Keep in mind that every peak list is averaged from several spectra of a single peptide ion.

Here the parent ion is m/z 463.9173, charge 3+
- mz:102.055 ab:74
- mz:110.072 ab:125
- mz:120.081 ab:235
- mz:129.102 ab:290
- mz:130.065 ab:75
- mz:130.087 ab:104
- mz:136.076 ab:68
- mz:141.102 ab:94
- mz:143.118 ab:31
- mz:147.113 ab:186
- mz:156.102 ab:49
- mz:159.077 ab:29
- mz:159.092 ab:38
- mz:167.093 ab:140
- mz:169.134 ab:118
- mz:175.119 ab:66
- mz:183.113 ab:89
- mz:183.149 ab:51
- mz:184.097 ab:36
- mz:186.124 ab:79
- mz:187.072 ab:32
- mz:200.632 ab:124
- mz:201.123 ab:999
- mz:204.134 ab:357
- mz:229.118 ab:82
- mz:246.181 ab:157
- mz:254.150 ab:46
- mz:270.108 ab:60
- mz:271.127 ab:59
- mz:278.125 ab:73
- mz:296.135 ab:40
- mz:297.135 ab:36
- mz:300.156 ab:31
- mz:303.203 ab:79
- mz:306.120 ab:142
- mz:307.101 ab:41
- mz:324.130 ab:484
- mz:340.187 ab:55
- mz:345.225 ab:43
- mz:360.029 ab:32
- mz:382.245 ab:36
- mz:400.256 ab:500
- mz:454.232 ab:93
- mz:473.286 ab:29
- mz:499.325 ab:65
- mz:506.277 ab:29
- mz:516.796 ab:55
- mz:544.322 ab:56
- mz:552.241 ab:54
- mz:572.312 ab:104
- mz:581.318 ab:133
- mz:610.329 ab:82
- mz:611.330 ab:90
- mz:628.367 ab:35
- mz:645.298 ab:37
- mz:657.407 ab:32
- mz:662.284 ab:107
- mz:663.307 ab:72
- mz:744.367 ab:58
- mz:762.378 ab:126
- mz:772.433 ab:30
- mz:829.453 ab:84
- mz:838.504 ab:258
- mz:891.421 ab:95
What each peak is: Imm-E at 102.055 | Imm-H at 110.072 | y1-H2O at 129.102 | y1-NH3 at 130.087 | y1 at 147.113 | y2-H2O at 186.124 | y4(2+) at 200.632 | a2 at 201.123 | y2 at 204.134 | b2 at 229.118 | internal-PVG at 254.150 | internal-EH[Carbamidomethyl]-CO at 296.135 | y3 at 303.203 | internal-EH[Carbamidomethyl]-H2O at 306.120 | internal-EH[Carbamidomethyl] at 324.130 | internal-PIE at 340.187 | y4-H2O at 382.245 | y4 at 400.256 | y5 at 499.325 | y9(2+) at 516.796 | b4 at 552.241 | y10-H2O(2+) at 572.312 | y10(2+) at 581.318 | y6 at 628.367 | b6-H2O at 744.367 | b6 at 762.378 | y8 at 838.504 | b7 at 891.421
Candidate sequences:
* DLEH[Carbamidomethyl]PIEVPVGK	fairly high
Mods: carbamidomethylation on H4
Calculated monoisotopic mass: 1388.7300 Da
Bonds covered: 9 of 11
Protein match: ATP synthase subunit beta (atpD, P0ABB4)
Residues: 71-82
Species: Escherichia coli

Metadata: The sample was prepared from Escherichia coli. Fragmentation used: HCD.